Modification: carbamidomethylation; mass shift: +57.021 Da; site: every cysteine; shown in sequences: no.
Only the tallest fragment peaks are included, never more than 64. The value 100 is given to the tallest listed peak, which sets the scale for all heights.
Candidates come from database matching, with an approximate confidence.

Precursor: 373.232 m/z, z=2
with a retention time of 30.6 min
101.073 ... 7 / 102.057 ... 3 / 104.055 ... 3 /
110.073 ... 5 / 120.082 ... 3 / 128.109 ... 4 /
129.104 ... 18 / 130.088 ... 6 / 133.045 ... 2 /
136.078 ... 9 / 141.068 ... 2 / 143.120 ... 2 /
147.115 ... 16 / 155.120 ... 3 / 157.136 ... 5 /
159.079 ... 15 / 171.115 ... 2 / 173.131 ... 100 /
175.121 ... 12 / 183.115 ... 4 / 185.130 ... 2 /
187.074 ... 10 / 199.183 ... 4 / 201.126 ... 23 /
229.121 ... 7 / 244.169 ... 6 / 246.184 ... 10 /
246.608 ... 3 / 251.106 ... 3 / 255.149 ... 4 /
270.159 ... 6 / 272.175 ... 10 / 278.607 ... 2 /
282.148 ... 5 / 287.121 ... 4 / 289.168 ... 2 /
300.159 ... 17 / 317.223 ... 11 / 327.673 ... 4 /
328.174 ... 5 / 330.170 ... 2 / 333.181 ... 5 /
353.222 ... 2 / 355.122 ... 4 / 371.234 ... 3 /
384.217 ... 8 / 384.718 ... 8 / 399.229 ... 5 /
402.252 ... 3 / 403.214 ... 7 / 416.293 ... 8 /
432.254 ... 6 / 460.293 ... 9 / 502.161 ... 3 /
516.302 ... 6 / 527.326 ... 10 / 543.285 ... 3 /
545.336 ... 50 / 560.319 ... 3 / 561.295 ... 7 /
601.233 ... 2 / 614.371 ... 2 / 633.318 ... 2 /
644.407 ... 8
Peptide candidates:
#1 TVEVAVK: confident
Modified residues: none; Calculated mass: 744.4382 Da; Matched intensity: 58%; Cleavages seen: 6 of 6; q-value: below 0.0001; Order not shown by the fragments: none
Assigned peaks: 102.057 -> imm. E | 129.104 -> y1-H2O+ | 130.088 -> y1-NH3+ | 143.120 -> internal VA-CO | 147.115 -> y1+ | 171.115 -> internal VA | 173.131 -> a2+ | 183.115 -> b2-H2O+ | 201.126 -> b2+ | 229.121 -> internal VE | 246.184 -> y2+ | 282.148 -> internal EVA-H2O | 300.159 -> internal EVA | 317.223 -> y3+ | 330.170 -> b3+ | 399.229 -> internal VEVA | 416.293 -> y4+ | 527.326 -> y5-H2O+ | 545.336 -> y5+ | 644.407 -> y6+
Probable co-eluting peptide: CGHM[+15.9949]VLMPR/3 at m/z 372.85, with 175.121 -> y1+ | 272.175 -> y2+ | 355.122 -> b3+ | 403.214 -> y3+ | 502.161 -> b4+ | 516.302 -> y4+ | 601.233 -> b5+

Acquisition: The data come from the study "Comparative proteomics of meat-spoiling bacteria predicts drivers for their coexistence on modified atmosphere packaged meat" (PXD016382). Experimental condition: material: bacterial cells; medium: meat simulation medium; time: exponential growth phase. The proteins underwent trypsin digestion. How were the spectra acquired? On Q Exactive HF-X, using HCD.